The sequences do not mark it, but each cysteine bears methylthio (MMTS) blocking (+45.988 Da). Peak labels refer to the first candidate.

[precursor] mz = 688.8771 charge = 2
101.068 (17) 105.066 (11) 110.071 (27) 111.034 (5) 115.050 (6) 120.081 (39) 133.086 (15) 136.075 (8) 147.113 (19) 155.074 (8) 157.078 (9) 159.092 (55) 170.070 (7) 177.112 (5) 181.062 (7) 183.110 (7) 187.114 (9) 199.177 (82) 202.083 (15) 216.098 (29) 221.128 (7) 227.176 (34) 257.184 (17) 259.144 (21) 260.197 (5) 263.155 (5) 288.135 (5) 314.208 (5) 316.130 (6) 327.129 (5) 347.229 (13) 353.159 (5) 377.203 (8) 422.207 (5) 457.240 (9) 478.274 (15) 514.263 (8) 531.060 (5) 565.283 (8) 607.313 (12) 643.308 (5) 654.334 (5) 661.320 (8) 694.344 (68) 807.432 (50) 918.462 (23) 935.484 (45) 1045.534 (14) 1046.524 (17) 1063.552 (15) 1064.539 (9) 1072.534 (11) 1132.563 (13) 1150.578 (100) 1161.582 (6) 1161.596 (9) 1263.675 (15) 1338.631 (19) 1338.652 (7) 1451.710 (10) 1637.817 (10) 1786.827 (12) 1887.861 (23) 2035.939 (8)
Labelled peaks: 147.113 (y1), 216.098 (SQ internal), 227.176 (b2), 260.197 (y2), 314.208 (b3), 347.229 (y3), 457.240 (LSQQ internal), 478.274 (y4), 607.313 (y5), 694.344 (y6), 807.432 (y7), 918.462 (y8-NH3), 935.484 (y8), 1045.534 (y9-H2O), 1046.524 (y9-NH3), 1063.552 (y9), 1132.563 (y10-H2O), 1150.578 (y10), 1263.675 (y11)
Best hit: ILSQQISEMSIK - secure, 99%
Elemental formula: C59H105N15O20S
Bond coverage: 11 of 11
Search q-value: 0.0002
Neutral mass: 1375.740 Da

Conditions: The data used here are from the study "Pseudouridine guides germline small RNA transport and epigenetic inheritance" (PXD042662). The sample originates from Arabidopsis thaliana. Anti-GFP magnetic bead co-IP from GFP-NHP2 or Col-0 tissue; in-solution trypsin digestion (TCEP, MMTS); Evosep One 88 min gradient on C18 column; Orbitrap Exploris 480, positive mode DDA, HCD. Experimental condition: extract: anti-GFP immunoprecipitation. Protease used: trypsin. Measured on Orbitrap Exploris 480.